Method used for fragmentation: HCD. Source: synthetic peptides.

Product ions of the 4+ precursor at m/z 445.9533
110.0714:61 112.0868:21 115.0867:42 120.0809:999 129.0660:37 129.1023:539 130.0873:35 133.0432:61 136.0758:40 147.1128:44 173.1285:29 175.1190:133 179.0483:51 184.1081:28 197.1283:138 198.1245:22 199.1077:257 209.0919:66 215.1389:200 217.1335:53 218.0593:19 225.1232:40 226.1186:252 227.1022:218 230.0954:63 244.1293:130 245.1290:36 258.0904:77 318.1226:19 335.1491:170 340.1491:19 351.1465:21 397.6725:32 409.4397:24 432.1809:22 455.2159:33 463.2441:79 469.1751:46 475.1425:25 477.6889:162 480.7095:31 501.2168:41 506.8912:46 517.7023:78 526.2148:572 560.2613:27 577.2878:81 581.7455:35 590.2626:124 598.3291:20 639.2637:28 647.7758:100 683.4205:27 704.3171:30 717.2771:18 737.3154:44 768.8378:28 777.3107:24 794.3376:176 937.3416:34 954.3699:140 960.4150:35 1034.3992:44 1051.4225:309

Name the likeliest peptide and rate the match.
1. FPEIDKPC(+57.02)GC(+57.02)NKC(+57.02)R | confident

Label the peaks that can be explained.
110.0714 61 n/a
112.0868 21 immonium R-NH3
115.0867 42 n/a
120.0809 999 immonium F
129.0660 37 n/a
129.1023 539 n/a
130.0873 35 n/a
133.0432 61 immonium C(cam)
136.0758 40 n/a
147.1128 44 n/a
173.1285 29 n/a
175.1190 133 y1
179.0483 51 n/a
184.1081 28 n/a
197.1283 138 n/a
198.1245 22 n/a
199.1077 257 int. PE-CO
209.0919 66 int. PE-H2O
215.1389 200 n/a
217.1335 53 a2
218.0593 19 int. C(+57.02)G
225.1232 40 n/a
226.1186 252 n/a
227.1022 218 int. PE
230.0954 63 int. PC(+57.02)-CO
244.1293 130 int. DK
245.1290 36 b2
258.0904 77 int. PC(+57.02)
318.1226 19 y2-NH3
335.1491 170 y2
340.1491 19 n/a
351.1465 21 y8 3+
397.6725 32 y6 2+
409.4397 24 n/a
432.1809 22 n/a
455.2159 33 int. PEID
463.2441 79 y3
469.1751 46 y7-NH3 2+
475.1425 25 int. PC(+57.02)GC(+57.02)
477.6889 162 y7 2+
480.7095 31 n/a
501.2168 41 n/a
506.8912 46 n/a
517.7023 78 y8-NH3 2+
526.2148 572 y8 2+
560.2613 27 y4-NH3
577.2878 81 y4
581.7455 35 y9-NH3 2+
590.2626 124 y9 2+
598.3291 20 n/a
639.2637 28 y10-NH3 2+
647.7758 100 y10 2+
683.4205 27 n/a
704.3171 30 y11 2+
717.2771 18 int. PC(+57.02)GC(+57.02)NK
737.3154 44 y5
768.8378 28 y12 2+
777.3107 24 y6-NH3
794.3376 176 y6
937.3416 34 y7-NH3
954.3699 140 y7
960.4150 35 n/a
1034.3992 44 y8-NH3
1051.4225 309 y8

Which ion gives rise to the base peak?
m/z 120.0809 = immonium F; the immonium ion of phenylalanine.

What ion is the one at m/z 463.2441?
The ion observed at m/z 463.2441 is y3. It represents the last 3 residues (KCR), charge 1+.

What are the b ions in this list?
b2.

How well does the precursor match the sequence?
Taking 445.9536 as the calculated m/z, the error equals -0.8 ppm.